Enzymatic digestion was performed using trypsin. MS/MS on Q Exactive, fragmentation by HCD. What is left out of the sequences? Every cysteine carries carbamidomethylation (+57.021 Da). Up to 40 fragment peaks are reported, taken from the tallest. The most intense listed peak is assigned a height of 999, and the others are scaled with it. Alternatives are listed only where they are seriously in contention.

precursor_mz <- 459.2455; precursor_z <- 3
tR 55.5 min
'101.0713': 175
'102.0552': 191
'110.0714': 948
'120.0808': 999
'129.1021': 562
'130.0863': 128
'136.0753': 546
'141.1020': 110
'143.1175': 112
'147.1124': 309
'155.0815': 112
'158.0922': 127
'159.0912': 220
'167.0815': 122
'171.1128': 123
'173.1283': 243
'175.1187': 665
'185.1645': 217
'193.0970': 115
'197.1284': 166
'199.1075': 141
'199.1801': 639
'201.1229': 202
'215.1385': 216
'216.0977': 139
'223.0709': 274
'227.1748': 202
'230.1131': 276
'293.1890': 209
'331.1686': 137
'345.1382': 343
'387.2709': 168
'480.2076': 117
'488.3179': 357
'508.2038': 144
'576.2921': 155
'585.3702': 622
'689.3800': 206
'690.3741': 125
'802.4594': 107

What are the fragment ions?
{"101.07": "imm. Q", "136.08": "imm. Y", "158.09": "y1-NH3", "175.12": "y1", "230.11": "b2", "293.19": "y5++", "345.14": "b3", "387.27": "y3", "480.21": "a4", "488.32": "y4", "508.20": "b4", "585.37": "y5"}

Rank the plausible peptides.
TQDYPSVPTLVR (confidence 99%)

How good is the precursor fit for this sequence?
Theoretical m/z = 459.2454, thus error = +0.2 ppm.

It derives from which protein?
Integrin beta-4 (ITGB4, P16144), residues 301 to 312.

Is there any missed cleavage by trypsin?
No.